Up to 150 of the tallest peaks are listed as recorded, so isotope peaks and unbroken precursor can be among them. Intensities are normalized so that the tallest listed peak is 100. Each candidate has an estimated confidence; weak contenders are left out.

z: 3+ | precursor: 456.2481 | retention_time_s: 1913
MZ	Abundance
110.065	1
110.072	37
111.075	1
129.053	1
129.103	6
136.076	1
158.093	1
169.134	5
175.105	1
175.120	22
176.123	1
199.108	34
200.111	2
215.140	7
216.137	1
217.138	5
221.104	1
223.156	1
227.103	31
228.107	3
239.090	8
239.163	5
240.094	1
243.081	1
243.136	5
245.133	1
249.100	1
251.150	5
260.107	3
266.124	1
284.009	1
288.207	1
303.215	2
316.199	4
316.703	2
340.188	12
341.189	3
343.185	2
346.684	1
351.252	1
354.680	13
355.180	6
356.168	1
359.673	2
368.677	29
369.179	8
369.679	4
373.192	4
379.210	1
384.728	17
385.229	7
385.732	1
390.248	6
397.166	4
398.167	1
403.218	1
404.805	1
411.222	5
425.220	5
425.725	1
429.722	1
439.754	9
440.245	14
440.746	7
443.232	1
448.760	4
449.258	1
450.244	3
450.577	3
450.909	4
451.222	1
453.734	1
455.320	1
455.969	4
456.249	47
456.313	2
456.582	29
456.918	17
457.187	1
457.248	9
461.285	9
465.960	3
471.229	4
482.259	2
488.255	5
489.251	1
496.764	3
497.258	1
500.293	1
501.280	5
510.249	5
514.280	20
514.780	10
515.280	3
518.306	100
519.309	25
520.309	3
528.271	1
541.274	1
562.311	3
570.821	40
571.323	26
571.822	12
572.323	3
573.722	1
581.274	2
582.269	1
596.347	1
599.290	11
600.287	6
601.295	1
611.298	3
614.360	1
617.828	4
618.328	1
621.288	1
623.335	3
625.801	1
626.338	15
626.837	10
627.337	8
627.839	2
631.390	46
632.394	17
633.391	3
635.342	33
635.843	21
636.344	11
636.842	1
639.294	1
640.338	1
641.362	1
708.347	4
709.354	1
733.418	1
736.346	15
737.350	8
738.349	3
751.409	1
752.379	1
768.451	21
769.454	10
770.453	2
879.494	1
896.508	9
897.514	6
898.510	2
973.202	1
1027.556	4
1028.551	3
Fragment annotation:
y1: 175.120
y2: 303.215
y3: 390.248
y4: 461.285
y5: 518.306
y6: 631.390
y6++: 316.199
y7: 768.451
y7++: 384.728
y8: 896.508
y8++: 448.760
y9: 1027.556
y9++: 514.280
y10++: 570.821
y11++: 635.342
b2: 227.103
b3: 340.188
b4: 471.229
b5: 599.290
b6: 736.346
b6++: 368.677
b7++: 425.220
b8++: 453.734
b9++: 489.251
y1-NH3: 158.093
y5-H2O: 500.293
y5-NH3: 501.280
y6-NH3: 614.360
y8-H2O++: 439.754
y8-NH3++: 440.245
y10-NH3++: 562.311
y11-H2O++: 626.338
b5-H2O: 581.274
b6-H2O++: 359.673
a2: 199.108
a4: 443.232
precursor-H2O+++: 450.244
precursor+++: 456.249
int. EL-CO: 215.140
int. SK: 216.137
int. LM-CO: 217.138
int. HL-CO: 223.156
int. EL: 243.136
int. LM: 245.133
int. HL: 251.150
int. MQ: 260.107
int. QH: 266.124
int. LMQ: 373.192
int. QHL: 379.210
int. MQH: 397.166
int. LMQH: 510.249
Imm-H: 110.072
Imm-H isotope: 111.075
y1 isotope: 176.123
a2 isotope: 200.111
b2 isotope: 228.107
y6++ isotope: 316.703
b3 isotope: 341.189
b6++ isotope: 369.179
b6++ 2nd isotope: 369.679
y7++ isotope: 385.229
y7++ 2nd isotope: 385.732
int. MQH isotope: 398.167
b7++ isotope: 425.725
y8-NH3++ isotope: 440.746
y8++ isotope: 449.258
precursor-H2O+++ isotope: 450.577
precursor-H2O+++ 2nd isotope: 450.909
precursor+++ isotope: 456.582
precursor+++ 2nd isotope: 456.918
precursor+++ 3rd isotope: 457.248
y9++ isotope: 514.780
y9++ 2nd isotope: 515.280
y5 isotope: 519.309
y5 2nd isotope: 520.309
y10++ isotope: 571.323
y10++ 2nd isotope: 571.822
y10++ 3rd isotope: 572.323
y11-H2O++ isotope: 626.837
y11-H2O++ 2nd isotope: 627.337
y11-H2O++ 3rd isotope: 627.839
y6 isotope: 632.394
y11++ isotope: 635.843
y11++ 2nd isotope: 636.344
y11++ 3rd isotope: 636.842
b6 isotope: 737.350
b6 2nd isotope: 738.349
y7 isotope: 769.454
y7 2nd isotope: 770.453
y8 isotope: 897.514
y8 2nd isotope: 898.510
y9 isotope: 1028.551
Plausible peptides:
#1 PELMQHLGASKR | 99%
Modified residues: none
Calculated monoisotopic mass: 1365.7187 Da
Precursor error: +2.8 ppm
Explained intensity: 88%
Bond coverage: 11 of 11
From protein: GTP cyclohydrolase 1 feedback regulatory protein (GCHFR, P30047)
Precursor neutral mass: 1365.722 Da
Order not fixed by the main ion series: none

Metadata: The biological material was derived from Homo sapiens. Which fragmentation method? HCD.